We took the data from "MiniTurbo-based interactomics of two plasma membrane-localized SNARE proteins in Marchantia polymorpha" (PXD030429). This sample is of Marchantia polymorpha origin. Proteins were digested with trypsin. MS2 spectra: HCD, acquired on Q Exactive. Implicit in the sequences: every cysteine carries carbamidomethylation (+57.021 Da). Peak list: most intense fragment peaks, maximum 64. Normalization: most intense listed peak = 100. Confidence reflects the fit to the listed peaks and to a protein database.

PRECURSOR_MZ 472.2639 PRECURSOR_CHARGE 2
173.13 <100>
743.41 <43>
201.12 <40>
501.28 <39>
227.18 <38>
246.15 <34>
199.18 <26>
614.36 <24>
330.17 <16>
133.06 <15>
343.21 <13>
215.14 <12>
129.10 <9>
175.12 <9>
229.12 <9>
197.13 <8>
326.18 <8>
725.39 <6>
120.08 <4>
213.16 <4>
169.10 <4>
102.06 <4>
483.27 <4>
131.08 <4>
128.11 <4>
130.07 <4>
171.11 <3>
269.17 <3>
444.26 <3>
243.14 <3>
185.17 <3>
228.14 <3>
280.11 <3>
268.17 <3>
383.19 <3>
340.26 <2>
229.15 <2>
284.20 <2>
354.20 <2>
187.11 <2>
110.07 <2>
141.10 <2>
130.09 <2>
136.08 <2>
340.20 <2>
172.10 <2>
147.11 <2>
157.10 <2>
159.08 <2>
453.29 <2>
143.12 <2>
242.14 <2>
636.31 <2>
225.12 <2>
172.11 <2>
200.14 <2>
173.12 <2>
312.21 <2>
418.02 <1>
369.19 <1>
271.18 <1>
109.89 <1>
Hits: {"SIEIGTPAR": "99%"}
Chemical formula: C40H70N12O14; Calculated monoisotopic mass: 942.5134 Da; Intensity explained: 62%; Bond coverage: 6 of 8; Cleavage: one end was not made by the enzyme; Residues the ladder does not order: S1-I2, P7-A8
Fragment matches:
173.13 <100> [a2]
743.41 <43> [y7]
201.12 <40> [b2]
501.28 <39> [y5]
227.18 <38> [none]
246.15 <34> [none]
199.18 <26> [none]
614.36 <24> [y6]
330.17 <16> [b3]
133.06 <15> [none]
343.21 <13> [y3]
215.14 <12> [IE-CO internal]
129.10 <9> [none]
175.12 <9> [y1]
229.12 <9> [none]
197.13 <8> [none]
326.18 <8> [y3-NH3]
725.39 <6> [y7-H2O]
120.08 <4> [none]
213.16 <4> [none]
169.10 <4> [PA internal]
102.06 <4> [Imm-E]
483.27 <4> [y5-H2O]
131.08 <4> [GT-CO internal]
128.11 <4> [none]
130.07 <4> [none]
171.11 <3> [IG internal]
269.17 <3> [none]
444.26 <3> [y4]
243.14 <3> [IE internal]
185.17 <3> [none]
228.14 <3> [none]
280.11 <3> [none]
268.17 <3> [none]
383.19 <3> [none]
340.26 <2> [none]
229.15 <2> [none]
284.20 <2> [none]
354.20 <2> [none]
187.11 <2> [none]
110.07 <2> [none]
141.10 <2> [PA-CO internal]
130.09 <2> [none]
136.08 <2> [none]
340.20 <2> [none]
172.10 <2> [none]
147.11 <2> [none]
157.10 <2> [none]
159.08 <2> [GT internal]
453.29 <2> [none]
143.12 <2> [IG-CO internal]
242.14 <2> [y5-H2O^2]
636.31 <2> [none]
225.12 <2> [IE-H2O internal]
172.11 <2> [none]
200.14 <2> [none]
173.12 <2> [none]
312.21 <2> [none]
418.02 <1> [none]
369.19 <1> [none]
271.18 <1> [none]
109.89 <1> [none]